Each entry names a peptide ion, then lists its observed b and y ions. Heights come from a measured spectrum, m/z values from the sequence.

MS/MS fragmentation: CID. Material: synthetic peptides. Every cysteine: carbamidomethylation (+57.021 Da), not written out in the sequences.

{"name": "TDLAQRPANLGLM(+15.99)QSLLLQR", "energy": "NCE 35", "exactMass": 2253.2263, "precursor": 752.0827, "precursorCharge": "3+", "data": {"303.18": [33, "y2"],"330.17": [7, "b3"],"365.23": [1, "y6²⁺"],"401.20": [7, "b4"],"416.26": [78, "y3"],"427.23": [1, "b8²⁺"],"429.26": [3, "y7²⁺"],"484.25": [3, "b9²⁺"],"502.78": [14, "y8²⁺"],"529.35": [87, "y4"],"540.79": [19, "b10²⁺"],"559.32": [11, "y9²⁺"],"569.30": [17, "b11²⁺"],"587.83": [9, "y10²⁺"],"625.85": [24, "b12²⁺"],"642.43": [48, "y5"],"644.38": [24, "y11²⁺"],"685.36": [46, "b6"],"699.36": [59, "b13²⁺"],"701.40": [9, "y12²⁺"],"729.46": [55, "y6"],"736.92": [3, "y13²⁺"],"763.39": [16, "b14²⁺"],"782.42": [2, "b7"],"785.44": [55, "y14²⁺"],"806.91": [46, "b15²⁺"],"853.45": [8, "b8"],"857.52": [52, "y7"],"863.45": [90, "b16²⁺"],"919.99": [100, "b17²⁺"],"927.52": [31, "y16²⁺"],"963.04": [45, "y17²⁺"],"967.50": [38, "b9"],"976.54": [65, "b18²⁺"],"1004.56": [44, "y8"],"1019.58": [21, "y18²⁺"],"1040.56": [38, "b19²⁺"],"1080.58": [24, "b10"],"1117.64": [7, "y9"],"1137.60": [12, "b11"],"1174.66": [14, "y10"],"1250.69": [18, "b12"],"1287.75": [2, "y11"],"1397.72": [4, "b13"]}}

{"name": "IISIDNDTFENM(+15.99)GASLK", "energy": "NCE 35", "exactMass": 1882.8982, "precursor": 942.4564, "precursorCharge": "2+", "data": {"314.21": [4, "b3"],"347.23": [17, "y3"],"418.27": [5, "y4"],"427.29": [1, "b4"],"475.29": [18, "y5"],"542.32": [13, "b5"],"614.78": [1, "y11²⁺"],"622.32": [17, "y6"],"656.36": [5, "b6"],"671.80": [7, "y12²⁺"],"729.31": [17, "y13²⁺"],"736.37": [47, "y7"],"771.39": [14, "b7"],"785.86": [21, "y14²⁺"],"829.37": [100, "y15²⁺"],"865.41": [54, "y8"],"872.44": [10, "b8"],"885.91": [30, "y16²⁺"],"1012.48": [49, "y9"],"1019.50": [8, "b9"],"1113.52": [48, "y10"],"1148.55": [11, "b10"],"1228.55": [27, "y11"],"1262.59": [6, "b11"],"1342.59": [36, "y12"],"1409.63": [7, "b12"],"1457.62": [63, "y13"],"1466.65": [3, "b13"],"1537.68": [14, "b14"],"1570.71": [11, "y14"],"1624.72": [4, "b15"],"1657.74": [19, "y15"],"1737.80": [7, "b16"]}}

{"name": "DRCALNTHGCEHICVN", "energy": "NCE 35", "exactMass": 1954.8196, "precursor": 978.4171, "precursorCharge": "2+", "data": {"392.16": [3, "y3"],"593.25": [1, "b10²⁺"],"616.29": [7, "b5"],"642.30": [8, "y5"],"657.77": [4, "b11²⁺"],"726.30": [37, "b12²⁺"],"727.32": [3, "y12²⁺"],"730.33": [9, "b6"],"762.84": [1, "y13²⁺"],"771.35": [3, "y6"],"782.84": [42, "b13²⁺"],"831.38": [12, "b7"],"862.86": [28, "b14²⁺"],"912.39": [100, "b15²⁺"],"920.90": [66, "y15²⁺"],"931.38": [5, "y7"],"968.44": [17, "b8"],"988.40": [7, "y8"],"1025.46": [5, "b9"],"1125.46": [9, "y9"],"1185.49": [4, "b10"],"1226.50": [4, "y10"],"1314.53": [20, "b11"],"1340.55": [5, "y11"],"1451.59": [7, "b12"],"1453.63": [1, "y12"],"1564.67": [9, "b13"]}}

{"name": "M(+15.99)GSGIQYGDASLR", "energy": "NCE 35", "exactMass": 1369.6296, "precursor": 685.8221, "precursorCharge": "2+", "data": {"205.06": [4, "b2"],"288.20": [4, "y2"],"292.10": [4, "b3"],"349.12": [5, "b4"],"375.24": [13, "y3"],"455.22": [3, "y8²⁺"],"462.20": [19, "b5"],"561.30": [10, "y5"],"583.79": [2, "y11²⁺"],"590.26": [14, "b6"],"618.32": [71, "y6"],"753.32": [14, "b7"],"781.38": [93, "y7"],"810.35": [2, "b8"],"909.44": [100, "y8"],"925.37": [13, "b9"],"996.41": [5, "b10"],"1022.53": [11, "y9"],"1079.55": [33, "y10"],"1083.44": [2, "b11"],"1166.58": [8, "y11"],"1196.53": [3, "b12"],"1223.60": [3, "y12"]}}

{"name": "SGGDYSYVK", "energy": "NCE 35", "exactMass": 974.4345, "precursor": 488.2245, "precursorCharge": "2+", "data": {"145.06": [11, "b2"],"147.11": [9, "y1"],"202.08": [10, "b3"],"246.18": [10, "y2"],"317.11": [34, "b4"],"387.69": [1, "y6²⁺"],"409.24": [12, "y3"],"416.20": [9, "y7²⁺"],"444.71": [11, "y8²⁺"],"480.17": [16, "b5"],"496.28": [30, "y4"],"567.20": [5, "b6"],"659.34": [66, "y5"],"730.27": [6, "b7"],"774.37": [23, "y6"],"829.34": [33, "b8"],"831.39": [100, "y7"],"888.41": [19, "y8"]}}

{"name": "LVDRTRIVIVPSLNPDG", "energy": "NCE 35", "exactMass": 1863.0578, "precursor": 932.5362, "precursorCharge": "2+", "data": {"583.37": [1, "b10²⁺"],"675.42": [2, "b12²⁺"],"699.33": [7, "y7"],"731.96": [8, "b13²⁺"],"741.44": [1, "b6"],"768.95": [18, "y14²⁺"],"788.98": [13, "b14²⁺"],"798.40": [3, "y8"],"826.46": [1, "y15²⁺"],"837.51": [4, "b15²⁺"],"895.02": [100, "b16²⁺"],"911.48": [2, "y9"],"1066.67": [2, "b9"],"1165.74": [5, "b10"]}}

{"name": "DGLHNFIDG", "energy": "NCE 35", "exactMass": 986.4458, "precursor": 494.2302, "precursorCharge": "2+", "data": {"173.06": [6, "b2"],"191.07": [29, "y2"],"286.14": [1, "b3"],"304.15": [3, "y3"],"399.20": [15, "b7²⁺"],"423.20": [3, "b4"],"436.72": [2, "y8²⁺"],"451.22": [2, "y4"],"456.71": [100, "b8²⁺"],"537.24": [2, "b5"],"565.26": [1, "y5"],"684.31": [13, "b6"],"702.32": [4, "y6"],"797.39": [89, "b7"]}}

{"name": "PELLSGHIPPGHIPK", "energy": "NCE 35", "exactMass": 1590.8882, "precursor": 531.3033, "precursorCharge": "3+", "data": {"227.10": [7, "b2"],"244.17": [10, "y2"],"276.17": [1, "y5²⁺"],"324.70": [2, "y6²⁺"],"340.19": [5, "b3"],"357.25": [2, "y3"],"367.70": [69, "b7²⁺"],"373.22": [89, "y7²⁺"],"424.24": [57, "b8²⁺"],"429.76": [7, "y8²⁺"],"453.27": [7, "b4"],"472.76": [6, "b9²⁺"],"494.31": [6, "y4"],"498.29": [7, "y9²⁺"],"549.80": [1, "b11²⁺"],"551.33": [3, "y5"],"570.32": [8, "y11²⁺"],"597.32": [3, "b6"],"618.33": [21, "b12²⁺"],"626.86": [13, "y12²⁺"],"648.38": [14, "y6"],"674.87": [24, "b13²⁺"],"683.40": [34, "y13²⁺"],"723.40": [5, "b14²⁺"],"734.38": [37, "b7"],"745.44": [100, "y7"],"747.92": [8, "y14²⁺"],"847.47": [35, "b8"],"858.52": [5, "y8"]}}

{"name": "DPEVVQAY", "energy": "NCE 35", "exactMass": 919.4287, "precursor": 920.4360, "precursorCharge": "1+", "data": {"342.13": [3, "b3"],"381.18": [1, "y3"],"441.20": [10, "b4"],"480.25": [4, "y4"],"540.27": [21, "b5"],"579.31": [1, "y5"],"668.33": [23, "b6"],"739.36": [100, "b7"],"805.41": [1, "y7"]}}

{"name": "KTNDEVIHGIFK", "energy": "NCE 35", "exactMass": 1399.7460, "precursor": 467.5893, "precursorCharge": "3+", "data": {"147.11": [3, "y1"],"230.15": [2, "b2"],"294.18": [16, "y2"],"301.18": [31, "y5²⁺"],"344.19": [1, "b3"],"357.72": [13, "y6²⁺"],"407.27": [15, "y3"],"459.22": [7, "b4"],"471.77": [8, "y8²⁺"],"497.75": [8, "b9²⁺"],"529.29": [4, "y9²⁺"],"554.29": [17, "b10²⁺"],"586.31": [20, "y10²⁺"],"588.26": [9, "b5"],"601.35": [34, "y5"],"627.83": [18, "b11²⁺"],"636.83": [100, "y11²⁺"],"687.33": [14, "b6"],"714.43": [15, "y6"],"800.41": [10, "b7"],"813.50": [3, "y7"],"942.54": [1, "y8"],"1057.57": [2, "y9"]}}

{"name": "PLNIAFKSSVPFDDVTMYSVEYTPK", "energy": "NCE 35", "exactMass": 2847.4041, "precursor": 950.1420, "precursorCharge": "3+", "data": {"325.19": [4, "b3"],"345.21": [9, "y3"],"412.21": [2, "y7²⁺"],"438.27": [6, "b4"],"479.77": [2, "b9²⁺"],"508.28": [6, "y4"],"509.31": [7, "b5"],"529.31": [6, "b10²⁺"],"559.27": [3, "y9²⁺"],"609.79": [3, "y10²⁺"],"637.32": [11, "y5"],"651.37": [4, "b12²⁺"],"656.38": [17, "b6"],"659.32": [6, "y11²⁺"],"708.88": [7, "b13²⁺"],"736.39": [18, "y6"],"766.39": [33, "b14²⁺"],"774.35": [7, "y13²⁺"],"784.47": [13, "b7"],"815.93": [18, "b15²⁺"],"823.42": [45, "y7"],"847.88": [8, "y14²⁺"],"866.45": [26, "b16²⁺"],"871.50": [16, "b8"],"896.41": [100, "y15²⁺"],"931.97": [90, "b17²⁺"],"958.54": [8, "b9"],"986.48": [59, "y8"],"989.46": [6, "y17²⁺"],"1013.50": [17, "b18²⁺"],"1032.98": [4, "y18²⁺"],"1057.02": [9, "b19²⁺"],"1057.60": [51, "b10"],"1097.02": [8, "y19²⁺"],"1106.55": [2, "b20²⁺"],"1117.52": [28, "y9"],"1154.66": [11, "b11"],"1171.07": [24, "b21²⁺"],"1206.08": [15, "y21²⁺"],"1218.57": [68, "y10"],"1252.61": [15, "b22²⁺"],"1262.62": [8, "y22²⁺"],"1301.73": [5, "b12"],"1303.13": [21, "b23²⁺"],"1317.64": [10, "y11"],"1319.64": [16, "y23²⁺"],"1351.66": [3, "b24²⁺"],"1416.75": [2, "b13"],"1432.67": [5, "y12"],"1531.78": [2, "b14"],"1547.69": [6, "y13"],"1630.85": [3, "b15"],"1694.76": [1, "y14"],"1791.81": [5, "y15"]}}